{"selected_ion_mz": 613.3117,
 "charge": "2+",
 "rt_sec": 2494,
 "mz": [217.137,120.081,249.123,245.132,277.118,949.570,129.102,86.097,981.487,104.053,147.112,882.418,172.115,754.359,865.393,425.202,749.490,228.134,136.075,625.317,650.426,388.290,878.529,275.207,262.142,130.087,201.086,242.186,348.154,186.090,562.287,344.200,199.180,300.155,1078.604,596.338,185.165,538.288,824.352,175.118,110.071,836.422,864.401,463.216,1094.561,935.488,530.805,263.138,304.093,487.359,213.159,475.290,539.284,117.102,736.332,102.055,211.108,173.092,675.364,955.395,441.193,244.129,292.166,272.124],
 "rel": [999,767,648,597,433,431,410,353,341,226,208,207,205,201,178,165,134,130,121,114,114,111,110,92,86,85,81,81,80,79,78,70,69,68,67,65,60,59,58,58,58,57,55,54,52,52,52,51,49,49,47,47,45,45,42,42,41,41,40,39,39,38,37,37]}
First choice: MLVQESIYDK
Confidence: 0.99
Precursor error: +2.3 ppm
Explained intensity: 51%
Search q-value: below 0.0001
Precursor neutral mass: 1224.609 Da
Peaks accounted for:
a2 217.137
b2 245.132
y1-18 129.102
L/I immonium 86.097
y8 981.487
M immonium 104.053
y1 147.112
y7 882.418
y6 754.359
y7-17 865.393
y3 425.202
internal-VQ 228.134
Y immonium 136.075
y5 625.317
y2 262.142
y1-17 130.087
b3 344.200
internal-LV-28 185.165
y4 538.288
y7-18 864.401
y9 1094.561
internal-LV 213.159
E immonium 102.055
y2-18 244.129
Probable co-eluting peptide: FEAEVYVLKK, charge 2, m/z 613.34; its peaks: y2 275.207, b2 277.118, b3 348.154, y3 388.290, y4 487.359, y5 650.426, y6 749.490, y7 878.529, y8 949.570

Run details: Taxon: Maribacter sp. MAR_2009_72. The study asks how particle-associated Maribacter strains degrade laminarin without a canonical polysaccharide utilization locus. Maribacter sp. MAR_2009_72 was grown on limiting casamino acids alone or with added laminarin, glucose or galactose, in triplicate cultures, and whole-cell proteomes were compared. Conditions of this sample: strain: MAR_2009_72 (DSM 29384); material: cells; medium: HaHa_100V with 0.3 g/L casamino acids; treatment: galactose; dose: 2 g/L; time: harvest at OD600 0.25. The digest was prepared with trypsin. Data were collected with HCD fragmentation on Q Exactive HF.